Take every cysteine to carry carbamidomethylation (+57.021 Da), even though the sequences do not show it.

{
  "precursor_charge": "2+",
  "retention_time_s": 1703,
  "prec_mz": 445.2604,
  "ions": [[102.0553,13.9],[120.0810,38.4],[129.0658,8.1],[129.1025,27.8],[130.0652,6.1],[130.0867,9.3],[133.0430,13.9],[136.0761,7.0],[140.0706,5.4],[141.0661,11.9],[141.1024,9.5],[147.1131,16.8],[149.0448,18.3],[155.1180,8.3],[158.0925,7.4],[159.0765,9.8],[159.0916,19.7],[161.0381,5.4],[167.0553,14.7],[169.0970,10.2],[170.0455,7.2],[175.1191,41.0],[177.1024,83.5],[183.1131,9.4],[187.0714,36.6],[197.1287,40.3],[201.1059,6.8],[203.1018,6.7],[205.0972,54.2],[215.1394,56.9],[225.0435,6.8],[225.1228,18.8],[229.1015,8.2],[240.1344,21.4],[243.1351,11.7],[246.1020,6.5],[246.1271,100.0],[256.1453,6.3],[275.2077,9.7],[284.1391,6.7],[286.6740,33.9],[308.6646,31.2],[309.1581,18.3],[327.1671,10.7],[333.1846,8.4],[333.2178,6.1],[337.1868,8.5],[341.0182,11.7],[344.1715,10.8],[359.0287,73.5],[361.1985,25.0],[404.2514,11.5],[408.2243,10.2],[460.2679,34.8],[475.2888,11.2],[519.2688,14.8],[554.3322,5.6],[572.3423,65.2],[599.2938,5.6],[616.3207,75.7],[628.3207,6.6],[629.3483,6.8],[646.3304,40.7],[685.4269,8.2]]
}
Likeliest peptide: GFLPAASVK
Posterior probability: 0.99
Could also be: nothing close
Molecular formula: C42H68N10O11
Calculated mass: 888.5069 Da
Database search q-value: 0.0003
Protein's organism: Salmo salar
Precursor neutral mass: 888.506 Da
Order not shown by the fragments: G1-F2, S7-V8
Fragment assignments: a2 at 177.10 | y6 at 572.34 | b2 at 205.10 | immonium F at 120.08 | y6^2 at 286.67 | y1-18 at 129.10 | internal PAA at 240.13 | y1 at 147.11 | y4 at 404.25 | y5 at 475.29 | internal PAAS at 327.17 | y1-17 at 130.09 | y7 at 685.43 | y3 at 333.22 | y6-18 at 554.33

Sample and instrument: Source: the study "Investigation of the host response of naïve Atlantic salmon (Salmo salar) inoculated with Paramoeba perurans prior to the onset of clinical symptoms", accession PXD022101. Source species: Salmo salar. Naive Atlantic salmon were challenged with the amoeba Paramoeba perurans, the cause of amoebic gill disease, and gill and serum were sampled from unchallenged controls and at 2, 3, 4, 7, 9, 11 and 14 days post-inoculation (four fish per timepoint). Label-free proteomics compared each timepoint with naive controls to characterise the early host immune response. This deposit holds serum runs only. Sample conditions: material: blood serum. Digested with trypsin. Spectra were recorded on Q Exactive using HCD fragmentation.